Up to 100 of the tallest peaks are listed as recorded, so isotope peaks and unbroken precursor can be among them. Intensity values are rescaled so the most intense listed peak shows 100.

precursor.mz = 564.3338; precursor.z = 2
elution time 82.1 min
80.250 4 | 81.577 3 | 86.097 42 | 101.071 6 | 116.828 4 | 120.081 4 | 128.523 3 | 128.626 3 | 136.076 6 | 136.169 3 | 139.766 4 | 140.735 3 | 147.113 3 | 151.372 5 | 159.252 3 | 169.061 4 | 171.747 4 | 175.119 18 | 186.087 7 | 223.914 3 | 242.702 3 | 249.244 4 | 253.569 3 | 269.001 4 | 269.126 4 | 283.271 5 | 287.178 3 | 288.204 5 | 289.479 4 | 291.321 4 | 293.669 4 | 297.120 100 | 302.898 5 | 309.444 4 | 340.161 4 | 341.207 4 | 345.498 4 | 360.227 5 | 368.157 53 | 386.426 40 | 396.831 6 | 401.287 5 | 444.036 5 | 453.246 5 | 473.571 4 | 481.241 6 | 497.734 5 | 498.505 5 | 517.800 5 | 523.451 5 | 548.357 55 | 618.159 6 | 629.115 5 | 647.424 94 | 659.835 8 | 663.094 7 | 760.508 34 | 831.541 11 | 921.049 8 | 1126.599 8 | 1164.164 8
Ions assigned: 297.120 is b3; 647.424 is y5; 548.357 is y4; 368.157 is b4; 86.097 is imm L/I; 760.508 is y6; 175.119 is y1; 831.541 is y7; 186.087 is internal GQ; 101.071 is imm Q; 481.241 is b5; 360.227 is internal LVF; 288.204 is y2; 401.287 is y3; 453.246 is a5; 340.161 is a4; 120.081 is imm F; 169.061 is b2; 269.126 is a3
Peptide matches:
  (pyro)-QGQALVFLLR 0.99
Formula: C53H86N14O13; Calculated monoisotopic mass: 1126.6499 Da; Bond coverage: 8 of 9; Neutral mass: 1126.653 Da

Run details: Proteins were subjected to digestion with trypsin. Instrument: Q Exactive.